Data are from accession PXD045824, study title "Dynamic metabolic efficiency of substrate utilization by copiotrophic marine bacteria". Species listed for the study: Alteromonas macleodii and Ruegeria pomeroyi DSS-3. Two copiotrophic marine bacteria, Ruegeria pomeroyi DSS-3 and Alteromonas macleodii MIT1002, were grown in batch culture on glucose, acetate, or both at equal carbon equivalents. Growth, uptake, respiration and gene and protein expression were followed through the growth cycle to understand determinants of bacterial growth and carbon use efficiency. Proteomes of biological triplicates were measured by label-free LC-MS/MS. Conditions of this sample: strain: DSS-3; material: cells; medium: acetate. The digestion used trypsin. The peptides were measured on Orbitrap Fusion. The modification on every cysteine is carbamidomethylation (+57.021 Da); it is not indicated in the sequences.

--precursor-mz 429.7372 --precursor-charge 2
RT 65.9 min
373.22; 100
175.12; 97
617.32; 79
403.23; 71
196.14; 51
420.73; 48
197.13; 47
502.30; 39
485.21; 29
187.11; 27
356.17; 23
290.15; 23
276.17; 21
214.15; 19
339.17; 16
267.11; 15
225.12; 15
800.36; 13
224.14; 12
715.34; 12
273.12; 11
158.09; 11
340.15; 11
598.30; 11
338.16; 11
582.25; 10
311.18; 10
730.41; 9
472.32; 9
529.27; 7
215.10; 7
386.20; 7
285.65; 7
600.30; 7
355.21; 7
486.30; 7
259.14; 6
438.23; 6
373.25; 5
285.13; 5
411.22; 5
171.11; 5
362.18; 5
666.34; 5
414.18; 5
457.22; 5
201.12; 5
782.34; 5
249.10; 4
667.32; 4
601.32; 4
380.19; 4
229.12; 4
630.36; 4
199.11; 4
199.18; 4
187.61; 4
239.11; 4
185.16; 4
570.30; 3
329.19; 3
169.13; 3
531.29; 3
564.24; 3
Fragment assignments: 175.12: y1 | 290.15: y2 | 403.23: y3 | 502.30: y4 | 617.32: y5 | 730.41: y6 | 158.09: y1-NH3 | 273.12: y2-NH3 | 386.20: y3-NH3 | 600.30: y5-NH3 | 224.14: b2-H2O | 225.12: b2-NH3 | 339.17: b3-H2O | 340.15: b3-NH3 | 438.23: b4-H2O | 666.34: b6-H2O | 667.32: b6-NH3 | 214.15: a2 | 420.73: p-H2O^2 | 187.11: int(DV-CO) | 201.12: int(LD-CO) | 215.10: int(DV) | 229.12: int(LD)
Suggested sequence: QLDVLDR [99%]
Chemical formula: C36H63N11O13
Calculated monoisotopic mass: 857.4607 Da
Precursor error: -1.0 ppm
Bond coverage: 6 of 6
Order not shown by the fragments: none
Likely also present: AFHEISDIPTR, 3+, precursor 429.22. Ions: 276.17: y2 | 373.22: y3 | 485.21: b4 | 486.30: y4 | 598.30: b5 | 800.36: b7